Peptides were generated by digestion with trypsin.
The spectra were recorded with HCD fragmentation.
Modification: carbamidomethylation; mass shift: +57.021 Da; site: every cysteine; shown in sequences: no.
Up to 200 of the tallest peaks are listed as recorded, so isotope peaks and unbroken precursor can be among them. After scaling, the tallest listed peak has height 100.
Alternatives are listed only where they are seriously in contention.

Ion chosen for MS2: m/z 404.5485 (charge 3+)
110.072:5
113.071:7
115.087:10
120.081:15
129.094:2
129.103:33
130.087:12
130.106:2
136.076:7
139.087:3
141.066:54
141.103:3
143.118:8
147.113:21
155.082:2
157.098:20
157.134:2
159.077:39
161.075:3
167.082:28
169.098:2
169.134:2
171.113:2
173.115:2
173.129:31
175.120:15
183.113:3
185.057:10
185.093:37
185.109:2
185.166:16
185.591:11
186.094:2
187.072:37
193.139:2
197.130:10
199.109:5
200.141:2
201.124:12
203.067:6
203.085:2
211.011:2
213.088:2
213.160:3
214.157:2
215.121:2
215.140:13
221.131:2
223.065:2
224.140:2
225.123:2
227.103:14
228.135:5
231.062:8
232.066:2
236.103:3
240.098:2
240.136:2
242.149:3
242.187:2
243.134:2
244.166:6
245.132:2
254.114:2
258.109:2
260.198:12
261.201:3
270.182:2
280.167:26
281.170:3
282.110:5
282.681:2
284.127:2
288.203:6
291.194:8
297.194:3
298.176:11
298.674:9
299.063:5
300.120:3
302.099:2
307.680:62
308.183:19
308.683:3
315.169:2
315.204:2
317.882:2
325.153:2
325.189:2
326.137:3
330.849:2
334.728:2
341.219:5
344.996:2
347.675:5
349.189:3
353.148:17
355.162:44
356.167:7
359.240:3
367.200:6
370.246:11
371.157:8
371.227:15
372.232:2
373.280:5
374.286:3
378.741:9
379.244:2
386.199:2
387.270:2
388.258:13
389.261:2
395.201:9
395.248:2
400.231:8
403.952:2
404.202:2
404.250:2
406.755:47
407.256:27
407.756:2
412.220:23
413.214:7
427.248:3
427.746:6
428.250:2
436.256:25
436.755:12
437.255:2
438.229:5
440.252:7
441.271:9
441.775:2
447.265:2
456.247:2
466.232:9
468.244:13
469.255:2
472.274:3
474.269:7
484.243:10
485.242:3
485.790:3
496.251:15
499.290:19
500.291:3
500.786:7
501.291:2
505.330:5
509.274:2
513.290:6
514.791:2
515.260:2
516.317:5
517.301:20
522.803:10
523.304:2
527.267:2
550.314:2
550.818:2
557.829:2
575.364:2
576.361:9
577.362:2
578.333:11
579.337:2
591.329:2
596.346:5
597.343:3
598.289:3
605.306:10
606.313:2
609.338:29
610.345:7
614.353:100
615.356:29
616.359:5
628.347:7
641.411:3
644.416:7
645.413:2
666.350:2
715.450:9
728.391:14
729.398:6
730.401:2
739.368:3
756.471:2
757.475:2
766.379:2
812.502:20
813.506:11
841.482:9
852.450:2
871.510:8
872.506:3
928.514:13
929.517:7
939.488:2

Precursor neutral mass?
1210.624 Da, from (m/z − 1.00728) × 3.

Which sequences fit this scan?
ADPSLNPEQLK
Confidence: 99%
Alternative assignments: none close

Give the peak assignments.
y1 147.113, y2 260.198, y3 388.258, y4 517.301, y5 614.353, y5^2 307.680, y6 728.391, y7 841.482, y8 928.514, y9^2 513.290, b2 187.072, b3 284.127, b4 371.157, b5 484.243, b6 598.289, y1-H2O 129.103, y1-NH3 130.087, y2-H2O 242.187, y3-H2O 370.246, y3-NH3 371.227, y4-H2O 499.290, y5-H2O 596.346, y5-H2O^2 298.674, y8-NH3^2 456.247, b4-H2O 353.148, b5-H2O 466.232, a2 159.077, int(PSL-H2O) 280.167, int(DPS-H2O) 282.110, int(PSL) 298.176, int(DPS) 300.120, int(SLN) 315.169, int(LNP) 325.189, int(PEQ) 355.162, int(PSLN) 412.220, int(PEQL) 468.244, int(PSLNP) 509.274, y1-H2O iso1 130.106, y2 iso1 261.201, int(PSL-H2O) iso1 281.170, y5^2 iso1 308.183, y5^2 iso2 308.683, int(PEQ) iso1 356.167, y3-NH3 iso1 372.232, y3 iso1 389.261, b5 iso1 485.242, y4-H2O iso1 500.291, y5 iso1 615.356, y5 iso2 616.359, y6 iso1 729.398, y6 iso2 730.401, y8 iso1 929.517

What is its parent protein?
Protein kinase C and casein kinase substrate in neurons protein 2 (PACSIN2, Q9UNF0), residues 178 to 188.

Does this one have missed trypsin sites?
Zero missed sites.